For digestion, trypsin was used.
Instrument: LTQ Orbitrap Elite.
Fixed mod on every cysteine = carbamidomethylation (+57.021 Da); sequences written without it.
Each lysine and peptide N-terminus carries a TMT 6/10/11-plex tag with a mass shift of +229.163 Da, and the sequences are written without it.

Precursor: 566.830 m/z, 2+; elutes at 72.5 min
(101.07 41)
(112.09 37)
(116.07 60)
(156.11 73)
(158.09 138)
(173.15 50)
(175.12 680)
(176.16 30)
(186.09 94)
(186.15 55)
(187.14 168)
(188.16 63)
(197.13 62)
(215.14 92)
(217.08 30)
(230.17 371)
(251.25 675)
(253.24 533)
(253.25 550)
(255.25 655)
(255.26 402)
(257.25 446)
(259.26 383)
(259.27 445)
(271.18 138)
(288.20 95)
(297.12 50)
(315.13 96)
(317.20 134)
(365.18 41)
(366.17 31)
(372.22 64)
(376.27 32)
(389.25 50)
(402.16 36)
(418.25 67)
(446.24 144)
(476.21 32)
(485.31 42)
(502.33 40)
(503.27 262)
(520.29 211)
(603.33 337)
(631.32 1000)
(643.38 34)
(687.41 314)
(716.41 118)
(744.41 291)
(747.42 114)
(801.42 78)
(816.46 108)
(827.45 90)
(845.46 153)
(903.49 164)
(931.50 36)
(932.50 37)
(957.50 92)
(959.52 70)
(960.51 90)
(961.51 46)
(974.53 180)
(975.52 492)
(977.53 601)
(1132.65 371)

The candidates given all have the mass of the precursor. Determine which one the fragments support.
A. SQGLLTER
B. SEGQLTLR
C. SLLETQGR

B, that is, SEGQLTLR. Series b and y, matched ions: 3 for A, 12 for B and 3 for C.

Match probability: 0.99
Peak annotations: b4 at 631.32, y1 at 175.12, tag ion at 230.17, prec at 1132.65, a4 at 603.33, y6 at 687.41, b5 at 744.41, b3 at 503.27, b6 at 845.46, b2 at 446.24, y1-NH3 at 158.09, y2-NH3 at 271.18, b1 at 317.20, a5 at 716.41, y7 at 816.46, internal EGQ at 315.13, y2 at 288.20, b6-H2O at 827.45, a2 at 418.25, y3-NH3 at 372.22, y3 at 389.25, internal EGQ-H2O at 297.12, y4-NH3 at 485.31, Imm-Q at 101.07, y4 at 502.33, Imm-R-NH3 at 112.09